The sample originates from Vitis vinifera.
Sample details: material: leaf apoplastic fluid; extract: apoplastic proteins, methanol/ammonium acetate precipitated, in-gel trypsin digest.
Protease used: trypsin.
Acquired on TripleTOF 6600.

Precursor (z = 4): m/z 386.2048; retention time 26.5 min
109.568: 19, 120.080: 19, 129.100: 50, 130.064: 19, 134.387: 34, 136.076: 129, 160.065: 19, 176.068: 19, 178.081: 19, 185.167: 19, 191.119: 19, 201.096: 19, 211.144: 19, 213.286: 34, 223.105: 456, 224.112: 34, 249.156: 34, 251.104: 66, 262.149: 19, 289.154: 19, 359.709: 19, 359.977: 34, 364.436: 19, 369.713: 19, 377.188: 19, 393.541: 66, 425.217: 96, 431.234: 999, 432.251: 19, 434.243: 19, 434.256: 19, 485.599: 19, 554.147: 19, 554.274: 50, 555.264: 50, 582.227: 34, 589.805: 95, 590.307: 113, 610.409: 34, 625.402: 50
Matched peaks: 262.149 y(2), 425.217 y(3), 554.274 y(4), 589.805 y(9)²⁺, 393.541 y(9)³⁺, 431.234 y(10)³⁺, 485.599 y(11)³⁺, 251.104 b(2), 289.154 b(5)²⁺, 223.105 a(2), 136.076 imm Y, 224.112 a(2) iso1, 590.307 y(9)²⁺ iso1
Proposed peptide: SYLGRPWKEYSR
Reliability: 0.95
Elemental formula: C71H104N20O19
Calculated mass: 1540.7787 Da
Cleavages seen: 7 of 11
Observed mass: 1540.790 Da
Residues whose order the peaks leave open: G4-R5, P6-K8, S11-R12